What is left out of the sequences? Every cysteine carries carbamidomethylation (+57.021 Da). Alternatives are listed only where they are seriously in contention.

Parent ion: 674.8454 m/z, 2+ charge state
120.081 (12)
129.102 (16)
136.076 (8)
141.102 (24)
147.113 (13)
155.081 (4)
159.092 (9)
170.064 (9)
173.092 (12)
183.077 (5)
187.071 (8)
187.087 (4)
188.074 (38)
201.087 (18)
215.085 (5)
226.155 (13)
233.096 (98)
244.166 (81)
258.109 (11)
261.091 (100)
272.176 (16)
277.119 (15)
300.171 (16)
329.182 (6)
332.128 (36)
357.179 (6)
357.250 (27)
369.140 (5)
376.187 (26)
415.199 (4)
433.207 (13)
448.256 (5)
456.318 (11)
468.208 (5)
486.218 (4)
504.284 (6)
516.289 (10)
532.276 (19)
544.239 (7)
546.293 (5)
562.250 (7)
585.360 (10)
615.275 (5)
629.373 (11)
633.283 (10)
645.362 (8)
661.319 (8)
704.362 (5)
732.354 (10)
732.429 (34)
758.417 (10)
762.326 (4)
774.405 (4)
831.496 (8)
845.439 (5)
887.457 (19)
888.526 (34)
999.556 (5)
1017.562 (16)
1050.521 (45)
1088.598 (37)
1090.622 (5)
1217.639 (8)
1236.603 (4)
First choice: MEAEGVFEVLPK - 99%
PTMs: none; Chemical formula: C61H97N13O19S; Calculated mass: 1347.6744 Da; Precursor mass error: +1.3 ppm; Share of listed intensity explained: 65%; Bond coverage: 11 of 11; Measured neutral mass: 1347.676 Da
Fragment assignments: 147.113 is y1, 244.166 is y2, 357.250 is y3, 456.318 is y4, 585.360 is y5, 732.429 is y6, 831.496 is y7, 888.526 is y8, 1017.562 is y9, 1088.598 is y10, 1217.639 is y11, 261.091 is b2, 332.128 is b3, 129.102 is y1-H2O, 226.155 is y2-H2O, 999.556 is y9-H2O, 233.096 is a2, 173.092 is int(EA-CO), 183.077 is int(EA-H2O), 187.071 is int(EG), 201.087 is int(EA), 258.109 is int(AEG), 277.119 is int(FE), 357.179 is int(AEGV), 376.187 is int(VFE), 433.207 is int(EGVF), 120.081 is immonium F

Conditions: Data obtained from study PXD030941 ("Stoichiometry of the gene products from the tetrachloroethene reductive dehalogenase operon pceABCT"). Biological source: Dehalobacter restrictus. Proteolysis was carried out with trypsin. Instrument and fragmentation method: Orbitrap Exploris 480, HCD.